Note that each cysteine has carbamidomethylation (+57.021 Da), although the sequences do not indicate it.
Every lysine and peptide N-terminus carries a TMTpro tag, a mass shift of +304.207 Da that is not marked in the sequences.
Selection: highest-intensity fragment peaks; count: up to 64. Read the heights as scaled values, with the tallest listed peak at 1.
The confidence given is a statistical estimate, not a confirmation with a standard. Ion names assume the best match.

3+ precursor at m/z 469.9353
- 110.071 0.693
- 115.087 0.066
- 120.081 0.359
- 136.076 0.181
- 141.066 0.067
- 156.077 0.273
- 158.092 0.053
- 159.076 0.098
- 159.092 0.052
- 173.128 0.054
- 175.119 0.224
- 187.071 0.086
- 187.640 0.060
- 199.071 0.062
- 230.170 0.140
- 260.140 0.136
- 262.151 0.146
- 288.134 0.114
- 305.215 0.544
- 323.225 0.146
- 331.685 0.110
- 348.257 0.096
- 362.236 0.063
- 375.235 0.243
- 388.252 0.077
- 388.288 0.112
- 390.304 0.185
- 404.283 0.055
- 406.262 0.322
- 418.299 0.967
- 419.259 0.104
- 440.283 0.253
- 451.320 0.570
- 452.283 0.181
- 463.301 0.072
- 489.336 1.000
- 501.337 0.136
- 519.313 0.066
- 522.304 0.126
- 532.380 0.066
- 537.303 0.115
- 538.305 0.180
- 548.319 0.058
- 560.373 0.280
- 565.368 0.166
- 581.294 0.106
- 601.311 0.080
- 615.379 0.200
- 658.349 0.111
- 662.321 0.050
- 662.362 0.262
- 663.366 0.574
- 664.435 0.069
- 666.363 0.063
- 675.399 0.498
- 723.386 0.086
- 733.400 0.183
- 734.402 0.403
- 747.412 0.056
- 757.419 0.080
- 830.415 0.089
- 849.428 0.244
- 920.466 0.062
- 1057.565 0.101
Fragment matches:
175.119 → y1
262.151 → y2
375.235 → y3
522.304 → y4
662.362 → y6
331.685 → y6^2
733.400 → y7
418.299 → b1
489.336 → b2
560.373 → b3
675.399 → b4
158.092 → y1-NH3
830.415 → y8-H2O
390.304 → a1
532.380 → a3
288.134 → internal-GT(-18.01)F
120.081 → imm F
305.215 → whole tag
Candidate: LAADAGT(-18.01)FLSR
Confidence in the match: 90%
Not ruled out: none
Molecular formula: C57[13C]7H103N15[15N]2O18
Theoretical neutral mass: 1406.7843 Da
Intensity explained: 44%
Bond coverage: 9 of 10
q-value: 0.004
Source protein: Endophilin-B1 (Sh3glb1, Q6AYE2)
Residues: 11-21
Taxon: Rattus norvegicus

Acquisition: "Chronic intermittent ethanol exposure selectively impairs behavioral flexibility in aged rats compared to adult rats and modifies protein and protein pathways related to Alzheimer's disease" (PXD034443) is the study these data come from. Taxonomy: Rattus norvegicus. The protease used was trypsin. Instrument of acquisition: Q Exactive HF.